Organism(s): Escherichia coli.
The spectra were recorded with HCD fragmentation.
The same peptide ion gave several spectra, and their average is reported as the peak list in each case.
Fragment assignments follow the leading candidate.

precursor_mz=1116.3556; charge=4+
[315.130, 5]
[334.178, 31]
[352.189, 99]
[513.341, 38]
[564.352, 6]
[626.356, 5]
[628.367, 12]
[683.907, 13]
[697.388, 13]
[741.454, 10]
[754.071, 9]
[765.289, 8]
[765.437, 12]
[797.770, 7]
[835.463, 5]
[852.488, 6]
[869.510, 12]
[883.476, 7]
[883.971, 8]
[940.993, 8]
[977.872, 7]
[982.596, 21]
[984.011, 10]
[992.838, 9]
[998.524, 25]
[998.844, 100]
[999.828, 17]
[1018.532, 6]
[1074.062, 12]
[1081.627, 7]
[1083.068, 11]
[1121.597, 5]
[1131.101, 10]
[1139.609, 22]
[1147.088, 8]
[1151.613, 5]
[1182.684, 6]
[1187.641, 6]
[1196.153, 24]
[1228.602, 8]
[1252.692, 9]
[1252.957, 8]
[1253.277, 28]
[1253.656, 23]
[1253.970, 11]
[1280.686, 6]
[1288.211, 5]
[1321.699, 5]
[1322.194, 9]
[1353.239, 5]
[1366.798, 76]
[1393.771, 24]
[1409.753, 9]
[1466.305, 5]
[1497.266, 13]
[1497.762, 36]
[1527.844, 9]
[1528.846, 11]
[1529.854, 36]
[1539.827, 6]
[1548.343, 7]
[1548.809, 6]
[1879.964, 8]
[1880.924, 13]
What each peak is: {"513.341": "y5", "564.352": "b5", "626.356": "internal-PSTVLQ", "628.367": "y6", "683.907": "y13^2", "697.388": "b12^2", "741.454": "y7", "765.437": "y14^2", "852.488": "y8-NH3", "869.510": "y8", "883.476": "b15^2", "883.971": "b15^2 13C", "940.993": "b16^2", "982.596": "y9", "1131.101": "b20-H2O^2", "1187.641": "b21-H2O^2", "1252.692": "a11", "1280.686": "b11", "1353.239": "b24^2", "1366.798": "y13", "1393.771": "b12", "1529.854": "y14", "1539.827": "b27-H2O^2", "1548.809": "b27^2"}
Peptide candidates:
1. TLVHLTQTKEELPQFN(+0.98)SPTILLAEN(+0.98)IYPSTVLQLDPAVVK (confidence 0.90)
Mods: deamidation on N16 and deamidation on N25
Molecular formula: C204H329N47O64
Calculated mass: 4461.3935 Da
Share of listed intensity explained: 35%
Protein match: PEP-dependent dihydroxyacetone kinase, phosphoryl donor subunit DhaM (dhaM, P37349)
Location: 379-418
Taxon: Escherichia coli
Stretches of unproven order: T1-L5, T6-E11, P13-F15, S17-E24, N25-I26, P28-V31, P36-K40